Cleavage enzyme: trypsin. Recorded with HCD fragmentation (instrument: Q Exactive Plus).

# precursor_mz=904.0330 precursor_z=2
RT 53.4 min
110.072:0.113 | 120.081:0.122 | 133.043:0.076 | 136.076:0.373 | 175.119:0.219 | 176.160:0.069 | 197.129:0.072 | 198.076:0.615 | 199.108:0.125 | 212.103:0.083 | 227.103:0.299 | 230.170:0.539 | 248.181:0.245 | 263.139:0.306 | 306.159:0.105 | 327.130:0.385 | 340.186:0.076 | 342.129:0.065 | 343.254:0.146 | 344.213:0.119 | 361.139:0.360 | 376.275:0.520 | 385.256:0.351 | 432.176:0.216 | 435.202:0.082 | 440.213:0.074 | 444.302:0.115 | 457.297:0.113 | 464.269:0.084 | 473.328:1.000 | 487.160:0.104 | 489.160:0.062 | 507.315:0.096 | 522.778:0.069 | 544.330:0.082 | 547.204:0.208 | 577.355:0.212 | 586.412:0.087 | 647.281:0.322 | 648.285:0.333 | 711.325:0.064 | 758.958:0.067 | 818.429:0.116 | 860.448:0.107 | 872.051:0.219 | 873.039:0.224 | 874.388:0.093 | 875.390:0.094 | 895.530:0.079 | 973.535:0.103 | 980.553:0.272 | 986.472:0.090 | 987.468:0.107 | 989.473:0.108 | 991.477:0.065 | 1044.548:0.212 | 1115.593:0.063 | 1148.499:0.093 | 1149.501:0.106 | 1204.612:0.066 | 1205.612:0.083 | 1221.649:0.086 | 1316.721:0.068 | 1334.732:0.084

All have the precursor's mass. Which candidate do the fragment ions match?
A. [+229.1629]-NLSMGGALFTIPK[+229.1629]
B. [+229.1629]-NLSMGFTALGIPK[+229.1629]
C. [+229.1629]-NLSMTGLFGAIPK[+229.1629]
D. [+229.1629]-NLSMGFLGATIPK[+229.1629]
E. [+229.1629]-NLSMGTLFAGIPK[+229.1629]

A: [+229.1629]-NLSMGGALFTIPK[+229.1629].

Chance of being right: 99%
Peak annotations:
120.081	Imm-F
230.170	whole tag
344.213	b1
376.275	y1
457.297	b2
473.328	y2
544.330	b3
586.412	y3
860.448	b7
973.535	b8
1204.612	b10-NH3
1205.612	b10-NH3 13C
1221.649	b10
1316.721	b11-H2O
1334.732	b11